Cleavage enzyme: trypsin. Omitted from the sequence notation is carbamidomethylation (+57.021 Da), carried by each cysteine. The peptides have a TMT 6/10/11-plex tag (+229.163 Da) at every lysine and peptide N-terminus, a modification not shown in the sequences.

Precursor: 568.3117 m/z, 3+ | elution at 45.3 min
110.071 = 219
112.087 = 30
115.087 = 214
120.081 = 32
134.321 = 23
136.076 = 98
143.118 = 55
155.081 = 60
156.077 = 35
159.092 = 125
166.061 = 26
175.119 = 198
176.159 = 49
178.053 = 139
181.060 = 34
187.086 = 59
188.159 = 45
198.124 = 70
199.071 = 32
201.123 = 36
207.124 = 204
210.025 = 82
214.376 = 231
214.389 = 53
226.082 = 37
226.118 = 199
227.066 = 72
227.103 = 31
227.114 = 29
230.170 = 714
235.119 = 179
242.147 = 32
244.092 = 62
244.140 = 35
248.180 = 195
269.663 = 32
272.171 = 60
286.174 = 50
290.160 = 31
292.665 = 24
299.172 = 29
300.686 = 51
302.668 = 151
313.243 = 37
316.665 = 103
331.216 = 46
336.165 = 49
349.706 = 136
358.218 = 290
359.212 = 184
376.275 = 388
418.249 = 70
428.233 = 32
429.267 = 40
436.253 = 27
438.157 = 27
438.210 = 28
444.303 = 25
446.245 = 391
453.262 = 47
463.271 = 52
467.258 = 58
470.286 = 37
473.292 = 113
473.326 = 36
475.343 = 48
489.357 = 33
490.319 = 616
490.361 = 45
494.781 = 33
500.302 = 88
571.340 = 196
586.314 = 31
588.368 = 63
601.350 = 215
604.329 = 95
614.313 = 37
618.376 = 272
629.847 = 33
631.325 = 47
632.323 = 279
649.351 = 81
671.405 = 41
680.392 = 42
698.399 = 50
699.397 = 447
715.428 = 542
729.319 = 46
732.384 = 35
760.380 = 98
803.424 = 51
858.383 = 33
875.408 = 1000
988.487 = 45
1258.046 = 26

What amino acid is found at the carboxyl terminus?
Lysine, symbol K.

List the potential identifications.
- ESWQDLPQNK, 0.99

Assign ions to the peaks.
159.092 imm. W | 198.124 int(PQ-CO) | 226.118 int(PQ) | 230.170 tag ion | 244.092 int(QD) | 331.216 a_1 | 349.706 y_4-NH3 2+ | 358.218 y_4 2+ | 359.212 b_1 | 376.275 y_1 | 418.249 a_2 | 428.233 b_2-H2O | 446.245 b_2 | 463.271 y_6-H2O 2+ | 473.292 y_2-NH3 | 490.319 y_2 | 601.350 y_3-NH3 | 604.329 a_3 | 614.313 b_3-H2O | 618.376 y_3 | 632.323 b_3 | 698.399 y_4-NH3 | 715.428 y_4 | 732.384 a_4 | 760.380 b_4 | 858.383 b_5-NH3 | 875.408 b_5 | 988.487 b_6